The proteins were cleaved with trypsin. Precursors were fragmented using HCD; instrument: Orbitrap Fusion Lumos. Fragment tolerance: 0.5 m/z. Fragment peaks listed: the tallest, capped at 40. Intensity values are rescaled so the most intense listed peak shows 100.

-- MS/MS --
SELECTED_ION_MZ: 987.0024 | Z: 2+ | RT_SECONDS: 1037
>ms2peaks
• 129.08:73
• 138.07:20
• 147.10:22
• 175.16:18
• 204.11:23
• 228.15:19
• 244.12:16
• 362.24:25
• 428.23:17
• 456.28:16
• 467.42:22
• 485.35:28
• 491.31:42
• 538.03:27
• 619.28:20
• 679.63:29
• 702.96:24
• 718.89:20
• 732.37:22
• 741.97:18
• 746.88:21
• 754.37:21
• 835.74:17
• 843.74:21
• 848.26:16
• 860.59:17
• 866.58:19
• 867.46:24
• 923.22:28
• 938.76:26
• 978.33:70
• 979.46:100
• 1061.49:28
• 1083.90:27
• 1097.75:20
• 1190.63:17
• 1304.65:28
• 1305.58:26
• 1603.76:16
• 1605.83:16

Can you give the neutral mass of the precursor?
Computed: 1971.990 Da. Method: (m/z − 1.00728) × 2.

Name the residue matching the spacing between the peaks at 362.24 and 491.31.
That is a gap of 129.07, so it matches glutamate (E) (residue mass 129.04).

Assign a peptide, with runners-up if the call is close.
1) GAIKDALNENSQLQESQK (99%)

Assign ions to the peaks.
* 129.08 = b2
* 978.33 = prec-18^2
* 491.31 = y4
* 923.22 = y16^2
* 1304.65 = y11
* 1061.49 = y9
* 485.35 = b5
* 1305.58 = y11+i
* 362.24 = y3
* 732.37 = y6
* 467.42 = b5-18
* 147.10 = y1
* 619.28 = y5
* 866.58 = y15^2
* 741.97 = b14^2
* 860.59 = y7
* 1190.63 = y10
* 1603.76 = y14

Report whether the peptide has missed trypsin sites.
missed=1; after K4.

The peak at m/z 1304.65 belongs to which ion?
m/z 1304.65: y11, the last 11 residues (NENSQLQESQK), charge 1+.

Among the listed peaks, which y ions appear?
y1, y3, y4, y5, y6, y7, y9, y10, y11, y14, y15 and y16.